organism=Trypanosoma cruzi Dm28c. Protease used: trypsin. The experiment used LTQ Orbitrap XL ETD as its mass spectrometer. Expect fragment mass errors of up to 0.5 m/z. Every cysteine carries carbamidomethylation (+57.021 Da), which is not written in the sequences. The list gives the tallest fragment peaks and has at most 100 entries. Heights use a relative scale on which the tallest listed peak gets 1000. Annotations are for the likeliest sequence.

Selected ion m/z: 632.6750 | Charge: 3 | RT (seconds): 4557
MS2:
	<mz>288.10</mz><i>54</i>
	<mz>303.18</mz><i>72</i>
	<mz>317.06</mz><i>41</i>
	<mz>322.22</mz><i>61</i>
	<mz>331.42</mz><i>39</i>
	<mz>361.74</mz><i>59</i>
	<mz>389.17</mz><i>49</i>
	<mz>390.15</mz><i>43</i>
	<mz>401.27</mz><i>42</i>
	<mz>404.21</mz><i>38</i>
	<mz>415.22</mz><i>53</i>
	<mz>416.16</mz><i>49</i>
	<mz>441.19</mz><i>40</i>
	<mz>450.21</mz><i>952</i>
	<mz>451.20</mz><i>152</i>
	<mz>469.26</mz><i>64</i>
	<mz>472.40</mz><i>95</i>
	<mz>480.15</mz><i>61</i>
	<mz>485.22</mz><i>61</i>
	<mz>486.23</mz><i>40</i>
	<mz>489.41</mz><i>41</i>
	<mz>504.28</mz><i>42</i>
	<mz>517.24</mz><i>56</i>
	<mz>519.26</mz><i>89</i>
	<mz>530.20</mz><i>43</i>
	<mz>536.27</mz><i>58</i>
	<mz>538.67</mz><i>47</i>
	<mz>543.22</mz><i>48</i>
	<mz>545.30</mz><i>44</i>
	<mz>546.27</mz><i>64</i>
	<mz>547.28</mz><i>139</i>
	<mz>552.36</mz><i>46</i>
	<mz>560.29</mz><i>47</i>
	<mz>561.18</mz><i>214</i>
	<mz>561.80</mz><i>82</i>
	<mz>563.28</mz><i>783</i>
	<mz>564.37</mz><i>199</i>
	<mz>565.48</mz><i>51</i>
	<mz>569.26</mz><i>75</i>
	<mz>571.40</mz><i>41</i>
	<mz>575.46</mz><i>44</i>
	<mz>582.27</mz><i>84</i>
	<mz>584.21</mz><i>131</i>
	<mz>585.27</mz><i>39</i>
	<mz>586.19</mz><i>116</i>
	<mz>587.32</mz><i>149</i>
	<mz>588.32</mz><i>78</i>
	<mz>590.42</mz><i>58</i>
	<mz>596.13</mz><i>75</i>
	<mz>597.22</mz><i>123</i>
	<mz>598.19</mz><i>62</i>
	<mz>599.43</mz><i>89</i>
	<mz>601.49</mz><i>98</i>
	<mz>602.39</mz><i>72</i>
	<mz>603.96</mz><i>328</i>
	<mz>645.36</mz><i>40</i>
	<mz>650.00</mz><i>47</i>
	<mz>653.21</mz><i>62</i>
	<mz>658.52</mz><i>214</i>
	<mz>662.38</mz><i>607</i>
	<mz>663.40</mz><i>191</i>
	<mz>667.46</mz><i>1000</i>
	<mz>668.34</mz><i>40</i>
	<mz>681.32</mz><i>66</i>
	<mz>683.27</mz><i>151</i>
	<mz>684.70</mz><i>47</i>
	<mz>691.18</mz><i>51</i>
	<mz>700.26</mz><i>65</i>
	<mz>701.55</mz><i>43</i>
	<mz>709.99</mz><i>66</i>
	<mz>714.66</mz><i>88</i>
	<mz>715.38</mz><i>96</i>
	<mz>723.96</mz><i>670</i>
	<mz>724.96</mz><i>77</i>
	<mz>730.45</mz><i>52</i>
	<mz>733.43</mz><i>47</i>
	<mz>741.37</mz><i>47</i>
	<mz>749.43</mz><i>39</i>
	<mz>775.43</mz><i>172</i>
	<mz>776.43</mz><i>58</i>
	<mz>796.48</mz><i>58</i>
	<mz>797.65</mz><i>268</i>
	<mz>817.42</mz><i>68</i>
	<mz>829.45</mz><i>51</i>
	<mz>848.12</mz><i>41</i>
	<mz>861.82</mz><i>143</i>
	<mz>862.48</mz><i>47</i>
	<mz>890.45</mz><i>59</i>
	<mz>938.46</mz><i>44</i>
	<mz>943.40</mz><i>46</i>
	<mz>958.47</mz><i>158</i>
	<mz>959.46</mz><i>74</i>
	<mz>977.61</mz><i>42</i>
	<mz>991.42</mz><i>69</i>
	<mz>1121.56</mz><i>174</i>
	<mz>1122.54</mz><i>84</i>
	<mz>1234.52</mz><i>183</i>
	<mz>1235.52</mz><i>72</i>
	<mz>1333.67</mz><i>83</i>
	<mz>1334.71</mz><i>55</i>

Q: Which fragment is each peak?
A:
- 303.18: y2 +QR
- 450.21: y3 +F
- 563.28: y4 +L
- 662.38: y5 +V
- 775.43: y6 +L
- 938.46: y7 +Y
- 700.26: b6
- 829.45: b7 +E
- 415.22: b7(2+)
- 958.47: b8 +E
- 1121.56: b9 +Y
- 561.18: b9(2+)
- 1234.52: b10 +L
- 1333.67: b11 +V
- 667.46: b11(2+)
- 723.96: b12(2+) +L
- 797.65: b13(2+) +F
- 861.82: b14(2+) +Q
- 545.30: y4-H2O
- 546.27: y4-NH3
- 645.36: y5-NH3
- 582.27: b5-NH3
- 683.27: b6-NH3
- 658.52: b11-H2O(2+)
- 715.38: b12-NH3(2+) or b12-H2O(2+)
- 451.20: y3 13C
- 564.37: y4 13C
- 663.40: y5 13C
- 776.43: y6 13C
- 959.46: b8 13C
- 1122.54: b9 13C
- 1235.52: b10 13C
- 1334.71: b11 13C

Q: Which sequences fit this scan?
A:
#1 DLKELTEEYLVLFQR | 99%